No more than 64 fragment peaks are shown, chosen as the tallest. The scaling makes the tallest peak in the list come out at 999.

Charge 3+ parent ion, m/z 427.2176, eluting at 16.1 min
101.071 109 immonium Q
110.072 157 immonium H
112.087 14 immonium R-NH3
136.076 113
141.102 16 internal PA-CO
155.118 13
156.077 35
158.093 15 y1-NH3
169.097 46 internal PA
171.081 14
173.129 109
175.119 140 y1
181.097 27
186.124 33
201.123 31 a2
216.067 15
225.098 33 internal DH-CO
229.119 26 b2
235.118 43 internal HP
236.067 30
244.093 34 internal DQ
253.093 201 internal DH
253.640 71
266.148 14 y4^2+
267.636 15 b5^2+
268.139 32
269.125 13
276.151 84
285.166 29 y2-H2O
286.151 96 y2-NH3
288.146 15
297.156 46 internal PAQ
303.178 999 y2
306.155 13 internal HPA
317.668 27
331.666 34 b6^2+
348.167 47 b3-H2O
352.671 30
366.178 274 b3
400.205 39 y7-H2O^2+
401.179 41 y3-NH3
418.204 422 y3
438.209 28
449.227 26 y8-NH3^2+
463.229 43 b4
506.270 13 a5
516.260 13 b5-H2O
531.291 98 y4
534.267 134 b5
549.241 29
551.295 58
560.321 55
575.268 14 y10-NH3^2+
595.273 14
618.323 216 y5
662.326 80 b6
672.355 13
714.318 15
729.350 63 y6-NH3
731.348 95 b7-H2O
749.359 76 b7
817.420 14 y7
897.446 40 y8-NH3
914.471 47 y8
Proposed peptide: LDHPAQSIDQR (99%)
PTMs: none | Elemental formula: C53H86N18O19 | Theoretical neutral mass: 1278.6317 Da | Precursor mass error: -0.5 ppm | Protein's organism: Frankia alni | Residues the ladder does not order: L1-D2

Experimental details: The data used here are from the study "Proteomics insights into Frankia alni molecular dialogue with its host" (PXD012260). The sample material stems from Frankia alni ACN14a. Sample conditions: strain: ACN14a. The digestion used trypsin. These spectra were measured on Q Exactive.